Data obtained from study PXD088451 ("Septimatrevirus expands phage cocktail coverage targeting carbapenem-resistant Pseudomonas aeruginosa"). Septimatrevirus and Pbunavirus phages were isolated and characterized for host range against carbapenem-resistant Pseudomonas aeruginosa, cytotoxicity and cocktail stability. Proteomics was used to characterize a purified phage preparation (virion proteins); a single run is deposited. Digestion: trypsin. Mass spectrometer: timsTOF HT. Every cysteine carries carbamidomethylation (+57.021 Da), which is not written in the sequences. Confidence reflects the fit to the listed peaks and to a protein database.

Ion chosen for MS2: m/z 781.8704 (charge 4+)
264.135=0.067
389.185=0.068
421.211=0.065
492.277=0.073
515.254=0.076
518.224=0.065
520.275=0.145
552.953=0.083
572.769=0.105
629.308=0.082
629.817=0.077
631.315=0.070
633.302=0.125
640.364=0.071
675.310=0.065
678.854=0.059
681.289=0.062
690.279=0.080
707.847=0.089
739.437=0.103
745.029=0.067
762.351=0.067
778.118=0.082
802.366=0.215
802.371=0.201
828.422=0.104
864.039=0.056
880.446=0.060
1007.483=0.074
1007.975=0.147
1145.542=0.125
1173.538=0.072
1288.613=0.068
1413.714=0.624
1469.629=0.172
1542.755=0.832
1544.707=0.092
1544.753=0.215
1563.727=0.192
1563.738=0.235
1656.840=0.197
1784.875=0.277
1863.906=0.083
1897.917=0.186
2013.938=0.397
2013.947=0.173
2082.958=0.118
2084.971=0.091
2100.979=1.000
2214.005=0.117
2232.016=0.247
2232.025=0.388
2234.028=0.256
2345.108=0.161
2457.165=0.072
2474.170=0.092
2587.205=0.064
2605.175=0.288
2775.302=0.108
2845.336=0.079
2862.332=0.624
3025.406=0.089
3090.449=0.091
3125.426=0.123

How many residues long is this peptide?
Peptide length = 29 residues.

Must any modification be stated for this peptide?
No, none.

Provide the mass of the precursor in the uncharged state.
First m/z − 1.00728, then × 4: 3123.452 Da.

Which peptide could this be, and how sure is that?
VYSGLMELMSDNEIEGVLGHEMGHVALGH, secure

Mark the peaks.
389.185 b4-H2O; 421.211 YSGL internal; 520.275 b5; 572.769 y11^2; 629.308 y12^2; 633.302 b6-H2O; 678.854 y13^2; 762.351 b7-H2O; 828.422 y16^2; 1007.483 y19^2; 1413.714 y14; 1469.629 b13; 1542.755 y15; 1784.875 y17; 2013.947 y19; 2082.958 y20-H2O; 2100.979 y20; 2214.005 y21-H2O; 2232.016 y21; 2345.108 y22; 2457.165 y23-NH3; 2474.170 y23; 2587.205 y24-H2O; 2605.175 y24; 2775.302 y26; 2845.336 y27-NH3; 2862.332 y27; 3025.406 y28

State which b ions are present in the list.
b5 and b13.